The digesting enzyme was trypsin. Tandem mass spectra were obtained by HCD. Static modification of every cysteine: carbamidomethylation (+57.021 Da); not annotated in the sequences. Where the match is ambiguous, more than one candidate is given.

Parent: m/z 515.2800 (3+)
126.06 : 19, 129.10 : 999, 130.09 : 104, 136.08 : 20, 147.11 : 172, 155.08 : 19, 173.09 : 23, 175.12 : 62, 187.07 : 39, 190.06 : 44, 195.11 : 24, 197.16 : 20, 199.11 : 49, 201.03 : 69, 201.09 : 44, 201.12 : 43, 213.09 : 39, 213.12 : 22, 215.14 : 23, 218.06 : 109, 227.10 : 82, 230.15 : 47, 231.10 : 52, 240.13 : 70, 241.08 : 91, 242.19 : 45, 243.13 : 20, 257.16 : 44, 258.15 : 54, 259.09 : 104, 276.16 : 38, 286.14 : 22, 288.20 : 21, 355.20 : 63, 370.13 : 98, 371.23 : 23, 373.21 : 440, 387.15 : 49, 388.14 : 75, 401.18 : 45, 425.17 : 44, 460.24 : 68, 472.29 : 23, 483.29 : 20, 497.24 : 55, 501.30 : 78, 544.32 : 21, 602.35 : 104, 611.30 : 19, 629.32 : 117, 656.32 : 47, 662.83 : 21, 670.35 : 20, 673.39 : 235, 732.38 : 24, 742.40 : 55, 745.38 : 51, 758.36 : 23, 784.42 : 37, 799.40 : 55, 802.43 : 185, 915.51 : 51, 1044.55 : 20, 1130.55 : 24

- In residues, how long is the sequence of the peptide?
  The peptide is 13 residues long.

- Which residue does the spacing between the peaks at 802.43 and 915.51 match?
  For a gap of 113.08, the match is leucine or isoleucine (L/I), with residue mass 113.08.

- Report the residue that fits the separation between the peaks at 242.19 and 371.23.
  The peaks are 129.04 apart, matching glutamate (E) with residue mass 129.04.

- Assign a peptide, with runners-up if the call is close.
  IKEEELEATKPEK
Estimated probability: 99%

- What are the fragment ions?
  {"129.10": "y(1)-H2O", "130.09": "y(1)-NH3", "147.11": "y(1)", "242.19": "b(2)", "258.15": "y(2)-H2O", "276.16": "y(2)", "355.20": "y(3)-H2O", "370.13": "EEE-H2O internal", "371.23": "b(3)", "373.21": "y(3)", "388.14": "EEE internal", "483.29": "y(4)-H2O", "501.30": "y(4)", "602.35": "y(5)", "611.30": "b(5)-H2O", "629.32": "b(5)", "673.39": "y(6)", "742.40": "b(6)", "784.42": "y(7)-H2O", "802.43": "y(7)", "915.51": "y(8)", "1044.55": "y(9)"}